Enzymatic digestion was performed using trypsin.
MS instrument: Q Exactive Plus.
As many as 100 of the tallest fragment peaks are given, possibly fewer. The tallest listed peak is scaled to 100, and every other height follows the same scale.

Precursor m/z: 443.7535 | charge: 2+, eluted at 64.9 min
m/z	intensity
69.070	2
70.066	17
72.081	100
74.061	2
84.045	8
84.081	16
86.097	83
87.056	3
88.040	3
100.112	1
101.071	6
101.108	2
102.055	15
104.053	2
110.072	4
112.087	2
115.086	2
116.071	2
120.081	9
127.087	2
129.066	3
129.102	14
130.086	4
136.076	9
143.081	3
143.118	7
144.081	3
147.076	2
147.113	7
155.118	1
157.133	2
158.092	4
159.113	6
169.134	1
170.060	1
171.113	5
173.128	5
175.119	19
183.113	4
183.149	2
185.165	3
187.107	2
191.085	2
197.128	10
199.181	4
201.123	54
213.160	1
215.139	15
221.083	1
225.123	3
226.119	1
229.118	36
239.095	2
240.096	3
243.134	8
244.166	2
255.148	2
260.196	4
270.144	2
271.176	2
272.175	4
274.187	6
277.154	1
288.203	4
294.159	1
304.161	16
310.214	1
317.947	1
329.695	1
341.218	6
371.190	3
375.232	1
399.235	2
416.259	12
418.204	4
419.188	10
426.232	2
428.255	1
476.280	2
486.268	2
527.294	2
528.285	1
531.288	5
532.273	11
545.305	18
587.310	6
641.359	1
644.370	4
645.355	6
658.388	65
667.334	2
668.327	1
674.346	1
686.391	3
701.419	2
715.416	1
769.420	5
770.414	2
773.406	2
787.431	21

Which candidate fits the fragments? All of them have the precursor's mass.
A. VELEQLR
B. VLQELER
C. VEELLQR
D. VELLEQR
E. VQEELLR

Candidate A, VELEQLR. For the b and y ions, the match counts are 8 for A, 6 for B, 6 for C, 6 for D and 3 for E.

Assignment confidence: high, 99%
Peaks accounted for:
  72.08 immonium V
  86.10 immonium L/I
  658.39 y5
  201.12 a2
  229.12 b2
  787.43 y6
  175.12 y1
  545.31 y4
  102.06 immonium E
  215.14 internal EL-28
  416.26 y3
  243.13 internal EL
  84.05 immonium E-18
  101.07 immonium Q
  769.42 y6-18
  288.20 y2
  158.09 y1-17
  225.12 internal EL-18
  371.19 internal LEQ
  112.09 immonium R-17
  527.29 y4-18
  399.24 y3-17
  271.18 y2-17
  641.36 y5-17
  329.70 y5^2